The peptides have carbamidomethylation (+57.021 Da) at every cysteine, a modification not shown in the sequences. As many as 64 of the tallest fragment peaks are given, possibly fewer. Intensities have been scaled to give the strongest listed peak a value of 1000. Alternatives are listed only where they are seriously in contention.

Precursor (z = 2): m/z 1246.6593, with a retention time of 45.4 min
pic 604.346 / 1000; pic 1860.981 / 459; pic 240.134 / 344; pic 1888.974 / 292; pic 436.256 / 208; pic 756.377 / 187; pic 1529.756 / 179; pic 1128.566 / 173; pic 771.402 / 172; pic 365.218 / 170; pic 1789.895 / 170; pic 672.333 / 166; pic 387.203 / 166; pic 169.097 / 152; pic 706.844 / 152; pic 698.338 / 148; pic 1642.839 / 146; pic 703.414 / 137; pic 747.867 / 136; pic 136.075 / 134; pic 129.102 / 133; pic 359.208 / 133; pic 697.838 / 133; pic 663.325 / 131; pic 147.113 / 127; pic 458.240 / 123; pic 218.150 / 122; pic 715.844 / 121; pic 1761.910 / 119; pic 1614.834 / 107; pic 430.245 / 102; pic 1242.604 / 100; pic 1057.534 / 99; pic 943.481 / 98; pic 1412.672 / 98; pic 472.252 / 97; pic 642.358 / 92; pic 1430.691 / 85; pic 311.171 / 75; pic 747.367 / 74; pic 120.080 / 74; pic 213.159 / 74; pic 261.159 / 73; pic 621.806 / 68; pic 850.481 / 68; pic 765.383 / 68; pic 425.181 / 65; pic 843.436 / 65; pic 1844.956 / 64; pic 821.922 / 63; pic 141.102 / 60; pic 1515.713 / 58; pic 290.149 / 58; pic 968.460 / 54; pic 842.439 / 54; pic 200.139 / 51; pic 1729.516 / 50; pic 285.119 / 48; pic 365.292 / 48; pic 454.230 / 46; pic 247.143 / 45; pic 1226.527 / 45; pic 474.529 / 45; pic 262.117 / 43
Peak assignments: {"147.113": "y1", "218.150": "y2", "365.218": "y3", "436.256": "y4", "604.346": "y6", "703.414": "y7", "850.481": "y8", "472.252": "b4", "642.358": "b6", "771.402": "b7", "842.439": "b8", "943.481": "b9", "1057.534": "b10", "1128.566": "b11", "1242.604": "b12", "621.806": "b12++", "672.333": "b13++", "1430.691": "b14", "715.844": "b14++", "1529.756": "b15", "765.383": "b15++", "1642.839": "b16", "821.922": "b16++", "1789.895": "b17", "1888.974": "b18", "129.102": "y1-H2O", "200.139": "y2-H2O", "663.325": "b13-H2O++", "1412.672": "b14-H2O", "706.844": "b14-H2O++", "756.377": "b15-H2O++", "1761.910": "a17", "1860.981": "a18", "141.102": "int PA-CO", "169.097": "int PA", "213.159": "int VI", "240.134": "int PAA", "247.143": "int FV", "261.159": "int IF", "290.149": "int AAF", "387.203": "int PAAF", "458.240": "int PAAFA", "120.080": "imm F"}
Proposed sequence: TVRDAVEATNANTSVIFVPAAFAK
ID confidence: 99%
Modified residues: none
Backbone bonds with an ion: 18 of 23
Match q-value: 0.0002
Protein: Succinate--CoA ligase [ADP-forming] subunit alpha (sucD, A0A0H5B3L8)
Protein positions: 56-79
Specificity: one end was not made by the enzyme
Order taken from the database: T1-D4, A5-V6, P19-A20

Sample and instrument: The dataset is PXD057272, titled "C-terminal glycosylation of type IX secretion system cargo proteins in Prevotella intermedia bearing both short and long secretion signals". Source organism: Prevotella intermedia ATCC 25611 = DSM 20706. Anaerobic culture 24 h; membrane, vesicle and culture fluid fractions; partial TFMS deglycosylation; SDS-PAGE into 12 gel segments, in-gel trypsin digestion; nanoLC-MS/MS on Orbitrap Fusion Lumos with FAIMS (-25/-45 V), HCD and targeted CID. The sample: strain: ATCC 25611; medium: brain-heart infusion and tryptic soy broth with hemin, vitamin K and cysteine; time: 24 h growth. Protein digestion was performed with trypsin. Acquisition was done on Orbitrap Fusion Lumos.